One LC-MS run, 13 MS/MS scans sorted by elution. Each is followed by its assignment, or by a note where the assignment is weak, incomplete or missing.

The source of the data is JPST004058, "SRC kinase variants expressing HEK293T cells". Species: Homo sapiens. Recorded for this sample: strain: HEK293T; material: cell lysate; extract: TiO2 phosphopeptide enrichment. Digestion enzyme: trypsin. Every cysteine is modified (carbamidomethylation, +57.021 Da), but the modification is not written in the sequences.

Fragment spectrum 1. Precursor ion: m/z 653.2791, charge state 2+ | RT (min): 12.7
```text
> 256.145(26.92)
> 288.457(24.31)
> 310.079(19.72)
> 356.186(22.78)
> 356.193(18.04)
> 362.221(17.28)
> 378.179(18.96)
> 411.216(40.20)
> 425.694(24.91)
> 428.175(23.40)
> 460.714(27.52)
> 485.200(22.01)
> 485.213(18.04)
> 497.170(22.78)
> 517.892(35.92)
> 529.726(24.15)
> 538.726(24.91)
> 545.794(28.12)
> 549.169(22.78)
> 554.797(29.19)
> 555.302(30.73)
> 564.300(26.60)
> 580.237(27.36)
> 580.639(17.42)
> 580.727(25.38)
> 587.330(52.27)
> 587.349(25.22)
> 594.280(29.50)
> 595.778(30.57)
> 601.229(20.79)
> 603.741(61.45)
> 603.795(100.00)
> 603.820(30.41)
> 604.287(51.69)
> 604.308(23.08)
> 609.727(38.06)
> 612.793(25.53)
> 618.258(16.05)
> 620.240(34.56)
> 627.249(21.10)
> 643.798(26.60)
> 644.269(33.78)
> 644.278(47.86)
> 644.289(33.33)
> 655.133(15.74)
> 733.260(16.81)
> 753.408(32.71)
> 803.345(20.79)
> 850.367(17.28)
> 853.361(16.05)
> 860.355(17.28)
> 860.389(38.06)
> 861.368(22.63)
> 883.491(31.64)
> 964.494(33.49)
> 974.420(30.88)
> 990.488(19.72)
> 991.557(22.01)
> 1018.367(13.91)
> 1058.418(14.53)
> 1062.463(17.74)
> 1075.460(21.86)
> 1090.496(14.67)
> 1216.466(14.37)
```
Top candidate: TETNGGQVTY(ph)R (0.98)
Modified residues: phosphorylation on Y10
Fragment annotation: 428.175 -> b4-H2O, 485.200 -> b5-H2O, 529.726 -> y9-NH3(2+), 601.229 -> y4-NH3, 604.287 -> p-H3PO4(2+), 618.258 -> y4, 644.269 -> p-H2O(2+), 803.345 -> y6, 860.355 -> y7, 974.420 -> y8, 1058.418 -> y9-NH3, 1075.460 -> y9

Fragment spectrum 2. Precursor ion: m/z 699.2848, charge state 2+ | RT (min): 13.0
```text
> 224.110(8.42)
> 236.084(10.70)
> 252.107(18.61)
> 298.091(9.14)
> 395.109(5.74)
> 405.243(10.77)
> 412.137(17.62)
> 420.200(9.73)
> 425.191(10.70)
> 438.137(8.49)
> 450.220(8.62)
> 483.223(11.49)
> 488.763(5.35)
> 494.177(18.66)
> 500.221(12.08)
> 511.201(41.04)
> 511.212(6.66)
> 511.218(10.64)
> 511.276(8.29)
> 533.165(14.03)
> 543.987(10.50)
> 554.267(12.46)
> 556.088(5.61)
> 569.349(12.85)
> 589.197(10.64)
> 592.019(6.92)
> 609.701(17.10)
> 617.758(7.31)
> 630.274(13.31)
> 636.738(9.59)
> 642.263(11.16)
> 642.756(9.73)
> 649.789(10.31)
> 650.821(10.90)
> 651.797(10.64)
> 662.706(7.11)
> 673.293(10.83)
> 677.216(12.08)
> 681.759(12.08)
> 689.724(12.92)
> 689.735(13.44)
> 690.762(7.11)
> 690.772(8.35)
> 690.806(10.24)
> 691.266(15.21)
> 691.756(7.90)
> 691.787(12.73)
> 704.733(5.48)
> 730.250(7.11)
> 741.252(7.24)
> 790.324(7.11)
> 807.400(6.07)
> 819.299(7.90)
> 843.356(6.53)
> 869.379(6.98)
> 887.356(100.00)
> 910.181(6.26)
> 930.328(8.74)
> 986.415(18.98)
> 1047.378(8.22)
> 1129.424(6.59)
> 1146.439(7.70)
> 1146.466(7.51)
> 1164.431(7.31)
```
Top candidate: NHCVPPY(ph)SESK (0.99)
Modified residues: phosphorylation on Y7
Fragment annotation: 224.110 -> a2, 252.107 -> b2, 395.109 -> b3-NH3, 412.137 -> b3, 450.220 -> y4, 494.177 -> b4-NH3, 511.212 -> b4, 642.263 -> y10(2+), 690.772 -> p-NH3(2+), 741.252 -> internal PPY(ph)SES, 887.356 -> y7, 930.328 -> b7-H2O, 986.415 -> y8, 1129.424 -> y9-NH3, 1146.466 -> y9, 1164.431 -> b9

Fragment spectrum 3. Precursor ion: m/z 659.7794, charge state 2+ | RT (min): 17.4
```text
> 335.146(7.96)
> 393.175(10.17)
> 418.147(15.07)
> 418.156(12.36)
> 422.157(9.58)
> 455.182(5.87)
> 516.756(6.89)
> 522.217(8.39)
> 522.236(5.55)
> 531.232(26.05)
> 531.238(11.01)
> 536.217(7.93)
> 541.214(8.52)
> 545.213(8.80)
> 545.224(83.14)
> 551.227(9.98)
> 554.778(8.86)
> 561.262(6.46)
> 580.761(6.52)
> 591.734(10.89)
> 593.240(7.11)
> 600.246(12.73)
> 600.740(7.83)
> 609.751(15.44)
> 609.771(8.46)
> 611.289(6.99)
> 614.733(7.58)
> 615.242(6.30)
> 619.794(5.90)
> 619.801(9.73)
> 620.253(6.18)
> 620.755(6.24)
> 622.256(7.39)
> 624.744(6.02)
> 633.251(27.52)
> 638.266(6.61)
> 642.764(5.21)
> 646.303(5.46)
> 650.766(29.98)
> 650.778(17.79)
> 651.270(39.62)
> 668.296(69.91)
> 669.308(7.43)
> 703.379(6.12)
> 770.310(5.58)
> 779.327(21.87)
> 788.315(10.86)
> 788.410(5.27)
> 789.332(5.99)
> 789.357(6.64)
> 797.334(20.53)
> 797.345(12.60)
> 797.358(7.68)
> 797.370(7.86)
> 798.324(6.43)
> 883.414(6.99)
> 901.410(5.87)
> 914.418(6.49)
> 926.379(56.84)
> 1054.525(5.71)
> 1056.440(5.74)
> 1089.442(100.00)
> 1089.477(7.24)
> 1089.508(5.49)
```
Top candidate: TQYEEHIY(ph)R (0.99)
Modified residues: phosphorylation on Y8
Fragment annotation: 393.175 -> b3, 418.147 -> y2, 422.157 -> internal YEE, 455.182 -> y6-NH3(2+), 522.217 -> b4, 531.232 -> y3, 536.217 -> y7-H2O(2+), 545.224 -> y7(2+), 600.246 -> y8-H2O(2+), 600.740 -> y8-NH3(2+), 633.251 -> b5-H2O, 650.766 -> p-H2O(2+), 651.270 -> b5, 668.296 -> y4, 770.310 -> b6-H2O, 779.327 -> y5-H2O, 788.315 -> b6, 797.334 -> y5, 901.410 -> b7, 926.379 -> y6, 1089.442 -> y7

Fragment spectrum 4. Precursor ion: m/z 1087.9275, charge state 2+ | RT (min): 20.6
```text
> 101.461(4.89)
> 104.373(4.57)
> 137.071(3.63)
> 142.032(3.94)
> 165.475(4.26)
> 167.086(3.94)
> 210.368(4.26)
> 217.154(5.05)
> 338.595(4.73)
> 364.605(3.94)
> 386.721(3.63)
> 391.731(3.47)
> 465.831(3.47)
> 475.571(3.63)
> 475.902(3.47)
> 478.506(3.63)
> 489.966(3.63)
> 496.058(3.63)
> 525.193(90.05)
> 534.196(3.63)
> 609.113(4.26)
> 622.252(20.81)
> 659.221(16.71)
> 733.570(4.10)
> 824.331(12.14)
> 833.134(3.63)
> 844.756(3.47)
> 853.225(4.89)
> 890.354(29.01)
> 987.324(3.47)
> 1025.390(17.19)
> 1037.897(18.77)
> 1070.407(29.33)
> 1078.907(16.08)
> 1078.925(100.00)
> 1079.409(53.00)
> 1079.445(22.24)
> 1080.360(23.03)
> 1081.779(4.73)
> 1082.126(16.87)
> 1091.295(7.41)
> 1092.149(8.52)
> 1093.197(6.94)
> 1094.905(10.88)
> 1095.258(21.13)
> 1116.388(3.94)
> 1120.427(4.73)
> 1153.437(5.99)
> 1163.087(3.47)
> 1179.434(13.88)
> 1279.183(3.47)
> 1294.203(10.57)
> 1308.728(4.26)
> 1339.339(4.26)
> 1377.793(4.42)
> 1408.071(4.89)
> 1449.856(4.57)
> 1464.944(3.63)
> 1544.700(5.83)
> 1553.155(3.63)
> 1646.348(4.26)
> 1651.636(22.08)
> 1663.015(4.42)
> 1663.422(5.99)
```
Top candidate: EHEEPTTSEMAEETYS(ph)PK (0.40); EHEEPTTSEMAEET(ph)YSPK (0.05); EHEEPTTSEMAEETY(ph)SPK (0.05)
Fragment annotation (first sequence): 525.193 -> b4, 622.252 -> b5, 824.331 -> b7, 890.354 -> y15(2+), 1078.925 -> p-H2O(2+), 1079.409 -> p-NH3(2+), 1153.437 -> b10-H2O

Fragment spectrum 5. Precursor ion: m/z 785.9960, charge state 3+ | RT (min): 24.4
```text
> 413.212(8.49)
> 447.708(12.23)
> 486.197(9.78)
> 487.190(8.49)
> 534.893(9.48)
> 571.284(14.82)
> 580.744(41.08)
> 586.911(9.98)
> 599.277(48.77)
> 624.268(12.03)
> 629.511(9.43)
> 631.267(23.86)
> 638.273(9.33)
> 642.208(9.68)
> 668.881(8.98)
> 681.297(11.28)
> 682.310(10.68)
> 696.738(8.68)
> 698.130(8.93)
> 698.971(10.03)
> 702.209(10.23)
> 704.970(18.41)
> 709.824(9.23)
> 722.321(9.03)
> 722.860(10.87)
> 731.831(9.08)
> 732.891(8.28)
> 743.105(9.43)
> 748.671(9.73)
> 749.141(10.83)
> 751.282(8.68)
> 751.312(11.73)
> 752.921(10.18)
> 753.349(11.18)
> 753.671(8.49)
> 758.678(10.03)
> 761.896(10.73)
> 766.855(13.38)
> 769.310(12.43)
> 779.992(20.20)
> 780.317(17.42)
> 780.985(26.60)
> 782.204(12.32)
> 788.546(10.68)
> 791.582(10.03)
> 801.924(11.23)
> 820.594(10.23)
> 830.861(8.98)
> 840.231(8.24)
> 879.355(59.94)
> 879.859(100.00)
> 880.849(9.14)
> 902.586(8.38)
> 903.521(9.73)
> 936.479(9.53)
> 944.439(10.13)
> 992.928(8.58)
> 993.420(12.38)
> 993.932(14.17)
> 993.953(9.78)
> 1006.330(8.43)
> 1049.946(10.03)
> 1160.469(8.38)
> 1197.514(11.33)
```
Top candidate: DQQNLPY(ph)GVTPAS(ph)PSGHSQGR (0.45); DQQNLPY(ph)GVTPASPS(ph)GHSQGR (0.20); DQQNLPY(ph)GVTPASPSGHS(ph)QGR (0.20)
Fragment annotation (first sequence): 447.708 -> y9-H3PO4(2+), 486.197 -> b4, 571.284 -> a5, 580.744 -> y11(2+), 599.277 -> b5, 631.267 -> y12(2+), 704.970 -> y19(3+), 779.992 -> p-H2O(3+), 780.317 -> p-NH3(3+), 879.355 -> y16(2+), 879.859 -> y16(2+) iso1, 992.928 -> y18(2+), 1160.469 -> y11

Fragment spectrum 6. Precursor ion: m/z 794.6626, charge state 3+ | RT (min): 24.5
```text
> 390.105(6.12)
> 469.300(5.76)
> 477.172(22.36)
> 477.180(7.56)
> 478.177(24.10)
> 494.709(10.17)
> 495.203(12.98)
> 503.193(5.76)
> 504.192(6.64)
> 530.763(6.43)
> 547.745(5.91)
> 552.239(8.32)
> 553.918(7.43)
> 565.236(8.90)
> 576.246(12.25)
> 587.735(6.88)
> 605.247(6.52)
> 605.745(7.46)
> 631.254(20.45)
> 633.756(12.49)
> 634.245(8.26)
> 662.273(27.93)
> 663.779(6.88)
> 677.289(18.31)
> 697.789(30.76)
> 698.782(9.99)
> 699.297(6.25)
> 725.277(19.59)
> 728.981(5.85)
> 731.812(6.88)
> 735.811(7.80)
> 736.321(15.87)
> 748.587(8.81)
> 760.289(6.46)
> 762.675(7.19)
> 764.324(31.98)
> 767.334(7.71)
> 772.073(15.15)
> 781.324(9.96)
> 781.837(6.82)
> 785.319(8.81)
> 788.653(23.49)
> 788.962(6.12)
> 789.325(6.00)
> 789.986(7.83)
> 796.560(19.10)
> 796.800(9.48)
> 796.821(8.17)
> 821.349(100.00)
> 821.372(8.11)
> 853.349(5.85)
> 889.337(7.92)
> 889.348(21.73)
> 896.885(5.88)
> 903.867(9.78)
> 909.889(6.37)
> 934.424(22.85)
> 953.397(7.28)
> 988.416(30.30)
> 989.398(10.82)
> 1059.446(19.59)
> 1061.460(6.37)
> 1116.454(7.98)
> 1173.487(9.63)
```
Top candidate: DKEEEEEVAGGDCIGSTVY(ph)SK (0.99)
Modified residues: phosphorylation on Y19
Fragment annotation: 390.105 -> internal GGDC, 477.172 -> y3, 494.709 -> b8(2+), 576.246 -> y4, 605.247 -> y10(2+), 605.745 -> y10(2+) iso1, 631.254 -> b5, 633.756 -> y11(2+), 662.273 -> y12(2+), 677.289 -> y5, 697.789 -> y13(2+), 760.289 -> b6, 764.324 -> y6, 781.324 -> b14(2+), 788.653 -> p-H2O(3+), 821.349 -> y7, 853.349 -> b16(2+), 889.337 -> b7, 903.867 -> b17(2+), 934.424 -> y8, 953.397 -> b18(2+), 988.416 -> b8, 1059.446 -> b9, 1116.454 -> b10, 1173.487 -> b11

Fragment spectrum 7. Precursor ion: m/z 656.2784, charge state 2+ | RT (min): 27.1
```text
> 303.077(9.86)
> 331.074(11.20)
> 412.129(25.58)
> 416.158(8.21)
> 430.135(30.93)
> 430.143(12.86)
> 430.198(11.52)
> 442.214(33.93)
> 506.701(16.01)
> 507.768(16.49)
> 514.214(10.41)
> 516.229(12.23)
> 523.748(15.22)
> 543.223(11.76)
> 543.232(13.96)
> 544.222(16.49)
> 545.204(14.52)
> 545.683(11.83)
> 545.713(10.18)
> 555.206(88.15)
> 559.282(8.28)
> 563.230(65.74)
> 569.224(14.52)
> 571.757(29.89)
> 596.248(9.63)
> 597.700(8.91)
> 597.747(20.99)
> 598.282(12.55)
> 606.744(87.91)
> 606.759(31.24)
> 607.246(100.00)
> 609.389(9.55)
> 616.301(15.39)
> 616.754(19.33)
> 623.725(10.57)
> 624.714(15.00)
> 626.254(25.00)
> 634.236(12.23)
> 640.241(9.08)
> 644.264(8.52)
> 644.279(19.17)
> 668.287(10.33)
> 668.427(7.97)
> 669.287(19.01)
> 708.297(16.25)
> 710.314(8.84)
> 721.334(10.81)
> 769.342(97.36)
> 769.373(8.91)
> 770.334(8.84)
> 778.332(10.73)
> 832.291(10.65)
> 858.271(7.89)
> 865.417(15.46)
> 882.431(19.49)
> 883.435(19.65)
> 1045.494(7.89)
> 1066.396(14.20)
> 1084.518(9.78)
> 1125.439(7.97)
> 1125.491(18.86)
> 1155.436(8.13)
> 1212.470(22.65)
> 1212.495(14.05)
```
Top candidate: VSY(ph)LTIHY(ph)R (0.99)
Modified residues: phosphorylation on Y3 and phosphorylation on Y8
Fragment annotation: 412.129 -> b3-H2O, 430.135 -> b3, 543.223 -> b4, 545.204 -> internal SY(ph)LT, 555.206 -> y3, 563.230 -> y7(2+), 569.224 -> b8(2+), 597.747 -> y8-H2O(2+), 606.744 -> y8(2+), 607.246 -> y8(2+) iso1, 626.254 -> b5-H2O, 644.264 -> b5, 668.287 -> y4, 769.342 -> y5, 882.431 -> y6, 883.435 -> y6 iso1, 1125.439 -> y7, 1212.495 -> y8

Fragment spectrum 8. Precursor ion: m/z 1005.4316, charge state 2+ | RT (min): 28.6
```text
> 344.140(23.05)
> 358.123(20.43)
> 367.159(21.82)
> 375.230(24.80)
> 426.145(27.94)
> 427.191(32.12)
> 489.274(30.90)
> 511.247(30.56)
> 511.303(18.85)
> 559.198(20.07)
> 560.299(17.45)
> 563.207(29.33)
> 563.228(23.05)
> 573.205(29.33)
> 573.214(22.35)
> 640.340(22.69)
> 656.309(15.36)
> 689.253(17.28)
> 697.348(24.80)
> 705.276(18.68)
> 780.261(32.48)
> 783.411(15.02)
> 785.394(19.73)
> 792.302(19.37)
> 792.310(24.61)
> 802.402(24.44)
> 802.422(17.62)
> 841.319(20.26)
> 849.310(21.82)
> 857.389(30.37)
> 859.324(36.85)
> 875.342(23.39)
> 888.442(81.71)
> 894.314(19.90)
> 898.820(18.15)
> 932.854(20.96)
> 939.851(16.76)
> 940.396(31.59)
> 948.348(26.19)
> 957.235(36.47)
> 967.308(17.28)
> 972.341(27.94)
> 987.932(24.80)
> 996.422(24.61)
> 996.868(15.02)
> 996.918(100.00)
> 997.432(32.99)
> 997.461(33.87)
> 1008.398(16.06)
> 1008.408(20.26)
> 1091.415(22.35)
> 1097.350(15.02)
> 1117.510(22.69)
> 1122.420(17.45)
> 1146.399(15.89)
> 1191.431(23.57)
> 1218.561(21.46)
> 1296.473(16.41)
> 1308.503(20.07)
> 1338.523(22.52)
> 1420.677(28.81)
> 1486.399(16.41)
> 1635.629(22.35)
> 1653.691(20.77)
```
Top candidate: IY(ph)SFNSTNDSSGPANLDK (0.85)
Modified residues: phosphorylation on Y2
Fragment annotation: 375.230 -> y3, 426.145 -> b3-H2O, 489.274 -> y4, 560.299 -> y5, 573.214 -> b4-H2O, 640.340 -> y6-NH3, 697.348 -> y7-NH3, 705.276 -> b5, 783.411 -> y8-H2O, 792.302 -> b6, 875.342 -> b7-H2O, 888.442 -> y9, 996.422 -> p-H2O(2+), 996.918 -> p-NH3(2+), 1117.510 -> y11, 1122.420 -> b9, 1191.431 -> b10-H2O, 1218.561 -> y12, 1296.473 -> b11, 1635.629 -> b15

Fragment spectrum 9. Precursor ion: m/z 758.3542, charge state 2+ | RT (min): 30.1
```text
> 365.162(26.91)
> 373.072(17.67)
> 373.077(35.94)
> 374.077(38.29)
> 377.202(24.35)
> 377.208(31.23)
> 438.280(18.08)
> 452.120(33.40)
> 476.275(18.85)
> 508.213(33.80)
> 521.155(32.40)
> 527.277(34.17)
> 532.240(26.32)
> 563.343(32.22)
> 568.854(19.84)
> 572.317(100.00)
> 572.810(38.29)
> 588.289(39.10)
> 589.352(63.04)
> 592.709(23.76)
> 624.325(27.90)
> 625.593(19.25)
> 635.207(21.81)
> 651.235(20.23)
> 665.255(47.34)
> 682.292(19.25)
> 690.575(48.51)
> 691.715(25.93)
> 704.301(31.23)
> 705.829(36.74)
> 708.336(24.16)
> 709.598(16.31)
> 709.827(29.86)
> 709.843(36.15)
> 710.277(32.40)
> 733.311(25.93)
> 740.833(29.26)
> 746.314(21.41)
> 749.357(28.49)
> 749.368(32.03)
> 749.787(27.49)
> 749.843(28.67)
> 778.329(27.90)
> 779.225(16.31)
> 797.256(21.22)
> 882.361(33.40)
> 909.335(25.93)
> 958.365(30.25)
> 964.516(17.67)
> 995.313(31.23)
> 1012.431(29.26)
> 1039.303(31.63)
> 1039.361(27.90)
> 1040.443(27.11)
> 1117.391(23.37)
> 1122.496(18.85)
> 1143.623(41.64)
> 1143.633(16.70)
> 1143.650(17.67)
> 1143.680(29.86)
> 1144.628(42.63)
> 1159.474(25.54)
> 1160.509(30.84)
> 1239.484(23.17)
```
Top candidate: EY(ph)PSEQIIVTEK (0.90)
Modified residues: phosphorylation on Y2
Fragment annotation: 373.077 -> b2, 377.202 -> y3, 452.120 -> b3-H2O, 476.275 -> y4, 572.317 -> y10(2+), 589.352 -> y5, 749.357 -> p-H2O(2+), 749.843 -> p-NH3(2+), 909.335 -> b7-H2O, 1012.431 -> a8, 1040.443 -> b8, 1122.496 -> b9-NH3, 1143.623 -> y10

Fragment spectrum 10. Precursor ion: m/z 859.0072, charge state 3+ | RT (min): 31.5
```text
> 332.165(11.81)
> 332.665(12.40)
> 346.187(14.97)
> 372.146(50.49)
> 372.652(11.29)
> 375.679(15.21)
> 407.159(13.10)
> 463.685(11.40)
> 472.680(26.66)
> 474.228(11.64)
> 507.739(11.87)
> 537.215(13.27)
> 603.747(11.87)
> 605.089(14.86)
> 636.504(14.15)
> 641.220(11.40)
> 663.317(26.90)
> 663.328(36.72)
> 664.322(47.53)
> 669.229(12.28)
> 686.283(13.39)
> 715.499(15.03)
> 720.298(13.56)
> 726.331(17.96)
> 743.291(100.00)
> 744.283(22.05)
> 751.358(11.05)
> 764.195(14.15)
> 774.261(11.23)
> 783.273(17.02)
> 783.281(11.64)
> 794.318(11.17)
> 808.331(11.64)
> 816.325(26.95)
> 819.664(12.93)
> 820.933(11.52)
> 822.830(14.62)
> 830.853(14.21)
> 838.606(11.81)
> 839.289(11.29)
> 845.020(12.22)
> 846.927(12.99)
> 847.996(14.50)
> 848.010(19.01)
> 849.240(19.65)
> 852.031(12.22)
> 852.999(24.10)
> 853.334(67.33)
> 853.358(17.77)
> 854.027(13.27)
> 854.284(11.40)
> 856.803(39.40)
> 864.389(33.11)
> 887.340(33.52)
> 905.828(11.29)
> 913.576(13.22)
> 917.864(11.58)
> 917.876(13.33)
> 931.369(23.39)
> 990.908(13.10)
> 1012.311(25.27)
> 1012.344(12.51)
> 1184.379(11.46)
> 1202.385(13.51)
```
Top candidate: GFGDGYNGYGGGPGGGNFGGSPGY(ph)GGGR (0.55)
Fragment annotation: 346.187 -> y4, 372.146 -> y7(2+), 463.685 -> y10-H2O(2+), 472.680 -> y10(2+), 537.215 -> y11-H2O(2+), 743.291 -> y7, 794.318 -> y18(2+), 822.830 -> y19(2+), 852.999 -> p-H2O(3+), 853.334 -> p-NH3(3+), 887.340 -> y9, 931.369 -> b9

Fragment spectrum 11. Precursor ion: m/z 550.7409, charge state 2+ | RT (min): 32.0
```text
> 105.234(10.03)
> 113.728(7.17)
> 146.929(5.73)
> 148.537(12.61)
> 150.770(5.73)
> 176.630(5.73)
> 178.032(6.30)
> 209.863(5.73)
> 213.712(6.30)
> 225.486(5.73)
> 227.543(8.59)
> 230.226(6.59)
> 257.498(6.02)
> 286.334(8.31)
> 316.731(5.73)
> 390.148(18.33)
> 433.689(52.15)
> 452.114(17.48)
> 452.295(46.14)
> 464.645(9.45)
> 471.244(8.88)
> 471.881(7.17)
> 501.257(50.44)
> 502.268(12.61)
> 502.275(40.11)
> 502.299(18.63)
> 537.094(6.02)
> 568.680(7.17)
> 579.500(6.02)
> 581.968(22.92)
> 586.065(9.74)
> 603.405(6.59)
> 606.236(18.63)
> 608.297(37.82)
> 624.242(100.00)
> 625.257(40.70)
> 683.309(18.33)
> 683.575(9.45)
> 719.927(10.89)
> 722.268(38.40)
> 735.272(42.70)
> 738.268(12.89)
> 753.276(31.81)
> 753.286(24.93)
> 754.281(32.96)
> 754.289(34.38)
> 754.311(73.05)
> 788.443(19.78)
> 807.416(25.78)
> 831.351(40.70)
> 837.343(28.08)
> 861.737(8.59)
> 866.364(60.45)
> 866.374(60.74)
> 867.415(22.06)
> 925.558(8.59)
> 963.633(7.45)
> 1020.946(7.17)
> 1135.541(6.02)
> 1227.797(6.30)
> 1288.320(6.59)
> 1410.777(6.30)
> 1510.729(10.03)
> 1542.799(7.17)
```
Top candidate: AYLESFY(ph)K (0.98)
Modified residues: phosphorylation on Y7
Fragment annotation: 390.148 -> y2, 433.689 -> y6(2+), 606.236 -> y4-H2O, 624.242 -> y4, 735.272 -> y5-H2O, 753.286 -> y5, 866.374 -> y6

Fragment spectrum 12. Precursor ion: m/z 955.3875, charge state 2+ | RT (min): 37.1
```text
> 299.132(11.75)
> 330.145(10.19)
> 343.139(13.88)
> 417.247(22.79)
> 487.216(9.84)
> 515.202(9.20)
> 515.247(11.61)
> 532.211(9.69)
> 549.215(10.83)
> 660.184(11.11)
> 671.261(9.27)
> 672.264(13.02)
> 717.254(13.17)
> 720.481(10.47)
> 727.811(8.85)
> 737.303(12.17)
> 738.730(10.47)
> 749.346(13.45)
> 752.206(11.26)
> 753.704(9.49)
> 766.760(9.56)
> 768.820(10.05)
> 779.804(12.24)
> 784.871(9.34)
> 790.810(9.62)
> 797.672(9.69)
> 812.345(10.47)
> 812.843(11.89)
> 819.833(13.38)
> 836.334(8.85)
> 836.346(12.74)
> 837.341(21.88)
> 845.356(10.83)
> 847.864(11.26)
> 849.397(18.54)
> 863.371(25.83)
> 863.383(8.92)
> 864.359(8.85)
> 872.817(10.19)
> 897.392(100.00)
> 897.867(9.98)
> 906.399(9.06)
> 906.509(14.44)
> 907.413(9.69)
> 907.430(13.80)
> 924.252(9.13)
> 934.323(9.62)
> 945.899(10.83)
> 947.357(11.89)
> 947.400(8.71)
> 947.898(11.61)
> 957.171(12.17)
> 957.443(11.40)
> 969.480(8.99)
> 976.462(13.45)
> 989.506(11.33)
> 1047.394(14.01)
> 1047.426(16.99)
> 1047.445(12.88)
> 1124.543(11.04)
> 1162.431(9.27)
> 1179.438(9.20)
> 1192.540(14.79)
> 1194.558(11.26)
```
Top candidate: TDASSASS(ph)FLDSDELER (0.60); TDASSAS(ph)SFLDSDELER (0.10); TDASS(ph)ASSFLDSDELER (0.05)
Fragment annotation (first sequence): 417.247 -> y3, 515.202 -> b6-H2O, 836.346 -> b9-H3PO4, 845.356 -> y7-H2O, 863.371 -> y7, 906.399 -> p-H3PO4(2+), 934.323 -> b9, 976.462 -> y8, 1047.394 -> b10, 1162.431 -> b11, 1192.540 -> y10-H3PO4

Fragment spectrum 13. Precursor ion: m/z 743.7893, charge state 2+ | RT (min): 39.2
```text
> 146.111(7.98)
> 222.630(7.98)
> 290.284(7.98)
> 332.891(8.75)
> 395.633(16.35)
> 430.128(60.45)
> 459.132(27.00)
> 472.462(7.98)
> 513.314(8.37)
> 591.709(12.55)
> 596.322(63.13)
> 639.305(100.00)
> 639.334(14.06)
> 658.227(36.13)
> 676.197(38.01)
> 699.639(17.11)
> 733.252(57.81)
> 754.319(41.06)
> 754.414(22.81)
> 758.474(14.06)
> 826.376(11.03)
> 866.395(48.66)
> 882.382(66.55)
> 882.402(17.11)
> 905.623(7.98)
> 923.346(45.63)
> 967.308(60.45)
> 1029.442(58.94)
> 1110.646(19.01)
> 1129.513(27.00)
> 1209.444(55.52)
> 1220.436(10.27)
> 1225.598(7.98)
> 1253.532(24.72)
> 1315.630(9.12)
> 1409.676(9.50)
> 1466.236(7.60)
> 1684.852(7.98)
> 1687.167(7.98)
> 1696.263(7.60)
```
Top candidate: Y(ph)DVFQDFESEK (0.90)
Modified residues: phosphorylation on Y1
Fragment annotation: 430.128 -> a3, 733.252 -> b5, 754.319 -> y6, 882.382 -> y7, 1029.442 -> y8